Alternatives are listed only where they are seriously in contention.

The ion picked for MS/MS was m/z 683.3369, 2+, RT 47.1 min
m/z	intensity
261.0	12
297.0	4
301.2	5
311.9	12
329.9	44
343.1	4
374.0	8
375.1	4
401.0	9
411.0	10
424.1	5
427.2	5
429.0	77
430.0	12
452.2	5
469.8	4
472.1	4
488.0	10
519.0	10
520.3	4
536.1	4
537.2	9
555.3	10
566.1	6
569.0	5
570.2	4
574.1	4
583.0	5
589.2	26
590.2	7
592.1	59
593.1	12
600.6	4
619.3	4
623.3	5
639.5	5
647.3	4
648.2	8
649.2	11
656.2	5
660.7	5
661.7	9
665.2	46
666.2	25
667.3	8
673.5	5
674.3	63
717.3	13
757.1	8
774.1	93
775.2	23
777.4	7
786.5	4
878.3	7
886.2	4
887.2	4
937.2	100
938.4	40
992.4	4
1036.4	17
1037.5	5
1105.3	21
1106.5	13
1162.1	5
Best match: (+26)-SSEVYGQTNIGGK (fairly confident, 90%)
Bonds covered: 8 of 12 | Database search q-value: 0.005 | Measured neutral mass: 1364.659 Da | Stretches of unproven order: S1-E3, G11-K13
Peak identities: 261.0 = y3, 311.9 = b3-H2O, 329.9 = b3, 374.0 = y4, 401.0 = a4, 411.0 = b4-H2O, 429.0 = b4, 430.0 = b4 13C, 488.0 = y5, 519.0 = y10^2, 574.1 = b5-H2O, 589.2 = y6, 590.2 = y6 13C, 592.1 = b5, 593.1 = b5 13C, 649.2 = b6, 674.3 = precursor-H2O^2, 717.3 = y7, 757.1 = y8-NH3, 774.1 = y8, 775.2 = y8 13C, 878.3 = b8, 937.2 = y9, 938.4 = y9 13C, 992.4 = b9, 1036.4 = y10, 1037.5 = y10 13C, 1105.3 = b10

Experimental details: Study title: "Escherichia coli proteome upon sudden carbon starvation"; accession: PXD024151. The sample was obtained from Escherichia coli. The sample: material: cells. enzyme=trypsin. Fragmentation: CID; instrument: LTQ Orbitrap Elite. Fragments were measured at unit resolution, so match them within 0.5 m/z.